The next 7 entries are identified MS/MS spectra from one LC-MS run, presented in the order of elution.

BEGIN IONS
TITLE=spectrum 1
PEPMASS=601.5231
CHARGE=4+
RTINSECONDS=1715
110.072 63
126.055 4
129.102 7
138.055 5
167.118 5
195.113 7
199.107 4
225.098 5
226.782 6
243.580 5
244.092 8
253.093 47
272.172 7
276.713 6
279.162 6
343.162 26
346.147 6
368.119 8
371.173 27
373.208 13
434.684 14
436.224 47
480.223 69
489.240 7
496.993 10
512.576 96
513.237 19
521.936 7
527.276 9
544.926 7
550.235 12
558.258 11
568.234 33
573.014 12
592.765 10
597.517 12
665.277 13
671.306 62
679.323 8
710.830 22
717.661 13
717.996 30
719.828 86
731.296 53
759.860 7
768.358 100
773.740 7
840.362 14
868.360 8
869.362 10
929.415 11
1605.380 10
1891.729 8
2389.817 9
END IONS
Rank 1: DHDSLYHPPPEEDQGEERPR
Probability: 99%
PTMs: none
Formula: C101H147N31O38
Organism: Homo sapiens
Order taken from the database: D1-H2, S4-L5, P10-E11, E12-D13, Q14-E16, E17-R18, P19-R20
Identified fragments: y2 +PR at 272.17, y4^2 +ER at 279.16, y7^2 +QGE at 436.22, y9^2 +ED at 558.26, y11^2 +PE at 671.31, y12^2 +P at 719.83, y12^3 at 480.22, y13^2 +P at 768.36, y13^3 at 512.58, y17^3 at 679.32, y18^3 +D at 717.66, b2 +DH at 253.09, b3 +D at 368.12, b5 +SL at 568.23, b6 +Y at 731.30, b7 +H at 868.36, b7^2 at 434.68, y12-18^2 at 710.83, a2 at 225.10, a7 at 840.36, int(PP-28) at 167.12, int(PP) at 195.11, int(DQ) at 244.09, int(PPPEED) at 665.28, immonium H at 110.07, y18^3 13C at 718.00

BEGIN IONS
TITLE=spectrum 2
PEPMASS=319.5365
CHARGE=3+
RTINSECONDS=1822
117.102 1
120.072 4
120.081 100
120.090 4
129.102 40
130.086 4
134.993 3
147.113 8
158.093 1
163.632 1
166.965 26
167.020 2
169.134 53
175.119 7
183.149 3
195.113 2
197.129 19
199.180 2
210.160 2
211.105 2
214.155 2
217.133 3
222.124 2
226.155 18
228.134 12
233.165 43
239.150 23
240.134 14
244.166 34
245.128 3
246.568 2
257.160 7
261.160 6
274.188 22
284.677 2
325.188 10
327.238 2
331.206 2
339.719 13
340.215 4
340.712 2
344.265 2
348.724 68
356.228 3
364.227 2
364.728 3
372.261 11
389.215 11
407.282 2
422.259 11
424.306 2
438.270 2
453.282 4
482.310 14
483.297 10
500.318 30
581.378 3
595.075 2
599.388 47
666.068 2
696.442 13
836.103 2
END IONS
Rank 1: LFPVQKPK
Probability: 99%
PTMs: none
Formula: C47H77N11O10
Organism: Homo sapiens
Order taken from the database: none
Identified fragments: y1 +K at 147.11, y2 +P at 244.17, y3 +K at 372.26, y4 +Q at 500.32, y5 +V at 599.39, y6 +P at 696.44, y6^2 at 348.72, y7^2 +F at 422.26, b2 +LF at 261.16, y1-18 at 129.10, y1-17 at 130.09, y2-18 at 226.16, y4-18 at 482.31, y4-17 at 483.30, y6-17^2 at 340.22, a2 at 233.17, int(PV-28) at 169.13, int(PV) at 197.13, int(FP-28) at 217.13, int(VQ) at 228.13, int(FP) at 245.13, int(QK) at 257.16, int(PVQ) at 325.19, int(VQK) at 356.23, int(PVQK) at 453.28, immonium F at 120.08

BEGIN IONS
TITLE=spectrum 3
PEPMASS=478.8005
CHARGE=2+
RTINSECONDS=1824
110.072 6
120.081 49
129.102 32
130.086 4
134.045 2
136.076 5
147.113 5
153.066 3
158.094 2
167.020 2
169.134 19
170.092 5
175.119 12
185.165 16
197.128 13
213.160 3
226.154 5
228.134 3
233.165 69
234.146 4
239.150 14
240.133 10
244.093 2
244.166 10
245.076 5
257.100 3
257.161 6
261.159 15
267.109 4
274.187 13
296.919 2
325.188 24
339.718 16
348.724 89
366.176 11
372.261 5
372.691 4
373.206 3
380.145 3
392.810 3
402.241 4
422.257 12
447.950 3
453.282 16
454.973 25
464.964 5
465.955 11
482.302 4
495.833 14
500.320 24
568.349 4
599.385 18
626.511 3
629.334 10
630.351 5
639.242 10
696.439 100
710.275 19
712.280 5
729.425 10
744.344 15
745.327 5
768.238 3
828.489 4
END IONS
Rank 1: LFPVQKPK
Probability: 99%
PTMs: none
Formula: C47H77N11O10
Organism: Homo sapiens
Order taken from the database: none
Identified fragments: y1 +K at 147.11, y2 +P at 244.17, y3 +K at 372.26, y4 +Q at 500.32, y5 +V at 599.39, y6 +P at 696.44, y6^2 at 348.72, y7^2 +F at 422.26, b2 +LF at 261.16, y1-18 at 129.10, y1-17 at 130.09, y2-18 at 226.15, a2 at 233.17, int(PV-28) at 169.13, int(PV) at 197.13, int(VQ) at 228.13, int(QK) at 257.16, int(PVQ) at 325.19, int(PVQK) at 453.28, immonium F at 120.08

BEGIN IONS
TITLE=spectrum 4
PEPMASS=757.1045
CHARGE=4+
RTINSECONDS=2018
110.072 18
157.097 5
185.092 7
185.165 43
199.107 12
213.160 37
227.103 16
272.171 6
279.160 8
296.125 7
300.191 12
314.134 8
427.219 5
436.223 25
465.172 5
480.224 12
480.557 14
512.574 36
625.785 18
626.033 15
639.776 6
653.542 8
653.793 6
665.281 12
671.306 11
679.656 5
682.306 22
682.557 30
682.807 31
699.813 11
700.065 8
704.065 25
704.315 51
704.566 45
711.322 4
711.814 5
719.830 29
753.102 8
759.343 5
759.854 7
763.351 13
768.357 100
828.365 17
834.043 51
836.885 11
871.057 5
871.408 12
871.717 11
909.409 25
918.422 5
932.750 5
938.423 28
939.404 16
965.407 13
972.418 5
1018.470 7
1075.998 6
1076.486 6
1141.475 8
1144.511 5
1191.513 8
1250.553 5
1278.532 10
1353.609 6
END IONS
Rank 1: VLSPEPDHDSLYHPPPEEDQGEERPR
Probability: 99%
PTMs: none
Formula: C130H193N37O47
Organism: Homo sapiens
Order taken from the database: V1-L2, P4-E5, P6-D7, S10-L11, P16-D19, Q20-E22, E23-R24, P25-R26
Identified fragments: y2 +PR at 272.17, y4^2 +ER at 279.16, y7^2 +QGE at 436.22, y11^2 at 671.31, y12^2 +P at 719.83, y12^3 at 480.22, y13^2 +P at 768.36, y13^3 at 512.57, y14^2 +H at 836.89, y15^2 +Y at 918.42, y17^2 +SL at 1018.47, y18^2 +D at 1076.00, y19^2 +H at 1144.51, y19^3 at 763.35, y21^2 +PD at 1250.55, y21^3 at 834.04, y23^3 +PE at 909.41, y23^4 at 682.31, y24^3 +S at 938.42, y24^4 at 704.07, b2 +VL at 213.16, b3 +S at 300.19, y7-18^2 at 427.22, y12-17^2 at 711.32, y13-18^2 at 759.34, y13-17^2 at 759.85, y14-17^2 at 828.37, a2 at 185.17, int(SP-28) at 157.10, int(SP) at 185.09, int(PE-28) at 199.11, int(PE) at 227.10, int(SPE-18) at 296.13, int(SPE) at 314.13, int(PDHD) at 465.17, int(PPPEED) at 665.28, immonium H at 110.07, y12^3 13C at 480.56, y23^4 13C at 682.56, y23^4 13C2 at 682.81, y24^4 13C at 704.32, y24^4 13C2 at 704.57

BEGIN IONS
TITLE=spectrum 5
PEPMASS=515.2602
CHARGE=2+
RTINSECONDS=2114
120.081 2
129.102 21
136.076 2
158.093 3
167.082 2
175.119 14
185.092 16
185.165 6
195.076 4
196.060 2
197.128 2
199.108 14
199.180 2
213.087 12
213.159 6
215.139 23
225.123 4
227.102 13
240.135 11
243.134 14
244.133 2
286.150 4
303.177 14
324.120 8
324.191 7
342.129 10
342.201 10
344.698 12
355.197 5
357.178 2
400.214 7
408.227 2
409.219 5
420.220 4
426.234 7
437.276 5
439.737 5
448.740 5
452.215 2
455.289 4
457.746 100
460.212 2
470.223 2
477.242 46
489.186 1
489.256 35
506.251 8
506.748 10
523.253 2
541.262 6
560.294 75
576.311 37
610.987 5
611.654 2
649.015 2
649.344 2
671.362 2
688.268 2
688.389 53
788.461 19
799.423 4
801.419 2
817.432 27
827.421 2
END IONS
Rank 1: DPEKAWGAR
Probability: 99%
PTMs: none
Formula: C45H68N14O14
Organism: Homo sapiens
Order taken from the database: G7-A8
Identified fragments: y1 +R at 175.12, y3 +GA at 303.18, y4 +W at 489.26, y5 +A at 560.29, y6 +K at 688.39, y6^2 at 344.70, y7 +E at 817.43, y7^2 at 409.22, y8^2 +P at 457.75, b2 +DP at 213.09, b3 +E at 342.13, b4 +K at 470.22, b5 +A at 541.26, y1-17 at 158.09, y3-17 at 286.15, y6-17 at 671.36, y7-18 at 799.42, y7-18^2 at 400.21, y8-18^2 at 448.74, b2-18 at 195.08, b3-18 at 324.12, b4-18 at 452.22, b4-17^2 at 227.10, b5-18 at 523.25, a2 at 185.09, precursor-18^2 at 506.25, precursor-17^2 at 506.75, int(PEK) at 355.20, int(PEKA) at 426.23
Probable second peptide in the scan: EIVLVGGSTR, charge 2, m/z 515.80; its peaks: b2 at 243.13, b3 at 342.20, y4 at 420.22, b4 at 455.29, y5 at 477.24, y6 at 576.31, y8 at 788.46

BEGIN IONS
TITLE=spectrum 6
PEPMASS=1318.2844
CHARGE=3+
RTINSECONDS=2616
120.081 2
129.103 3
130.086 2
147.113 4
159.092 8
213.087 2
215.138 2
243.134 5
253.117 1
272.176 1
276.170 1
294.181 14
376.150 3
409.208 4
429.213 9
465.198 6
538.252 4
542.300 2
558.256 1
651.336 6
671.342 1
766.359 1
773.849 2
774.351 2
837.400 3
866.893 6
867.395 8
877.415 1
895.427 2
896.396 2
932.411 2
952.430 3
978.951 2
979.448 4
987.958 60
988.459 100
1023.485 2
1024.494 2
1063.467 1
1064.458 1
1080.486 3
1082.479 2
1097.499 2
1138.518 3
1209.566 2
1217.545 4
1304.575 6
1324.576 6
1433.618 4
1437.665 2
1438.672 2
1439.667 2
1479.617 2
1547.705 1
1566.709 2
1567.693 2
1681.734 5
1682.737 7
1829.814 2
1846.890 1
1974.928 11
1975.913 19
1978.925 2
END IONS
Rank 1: KLSSEDKETM[Oxidation]EKAVEEKIEWLESHQDADIEDFK
Probability: 90%
PTMs: oxidation on M10
Formula: C170H266N42O64S
Organism: Homo sapiens
Order taken from the database: K1-K17, I18-E19
Identified fragments: y1 +K at 147.11, y2 +F at 294.18, y3 +D at 409.21, y4 +E at 538.25, y5 +I at 651.34, y6 +D at 766.36, y7 +A at 837.40, y8 +D at 952.43, y9 +Q at 1080.49, y10 +H at 1217.55, y11 +S at 1304.58, y12 +E at 1433.62, y13^2 +L at 773.85, y14^2 +W at 866.89, y16^2 +IE at 987.96, y1-18 at 129.10, y1-17 at 130.09, y2-18 at 276.17, y9-17 at 1063.47, y16-18^2 at 978.95, y16-17^2 at 979.45, int(IE-28) at 215.14, int(IE) at 243.13, int(IEW) at 429.21, int(IEWL) at 542.30, int(EWLE) at 558.26, immonium F at 120.08, immonium W at 159.09, y13^2 13C at 774.35, y14^2 13C at 867.40, y16^2 13C at 988.46

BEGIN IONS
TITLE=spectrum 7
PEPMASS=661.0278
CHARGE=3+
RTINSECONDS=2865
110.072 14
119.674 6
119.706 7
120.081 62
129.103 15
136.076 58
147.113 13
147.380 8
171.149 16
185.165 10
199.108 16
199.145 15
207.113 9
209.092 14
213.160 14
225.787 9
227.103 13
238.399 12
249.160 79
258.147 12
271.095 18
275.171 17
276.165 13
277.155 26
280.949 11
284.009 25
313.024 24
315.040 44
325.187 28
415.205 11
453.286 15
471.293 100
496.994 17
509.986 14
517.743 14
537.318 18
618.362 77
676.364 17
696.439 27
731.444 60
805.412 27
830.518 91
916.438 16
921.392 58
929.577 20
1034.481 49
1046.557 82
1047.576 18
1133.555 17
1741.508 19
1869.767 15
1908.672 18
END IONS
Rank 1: EPPEKDDQLVVLFPVQK
Probability: 99%
PTMs: none
Formula: C91H145N21O28
Organism: Homo sapiens
Order taken from the database: E1-P2, P3-L9, P14-V15
Identified fragments: y1 +K at 147.11, y2 +Q at 275.17, y4 +PV at 471.29, y5 +F at 618.36, y6 +L at 731.44, y7 +V at 830.52, y8 +V at 929.58, b2 +EP at 227.10, y1-18 at 129.10, y2-17 at 258.15, y4-18 at 453.29, b2-18 at 209.09, b8-18 at 921.39, b9-18 at 1034.48, b9-18^2 at 517.74, b10-18 at 1133.56, a2 at 199.11, int(VV-28) at 171.15, int(LV-28) at 185.17, int(VV) at 199.15, int(LV) at 213.16, int(PVQ) at 325.19, immonium F at 120.08

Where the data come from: Organism(s): Homo sapiens. The experiment used HCD for fragmentation.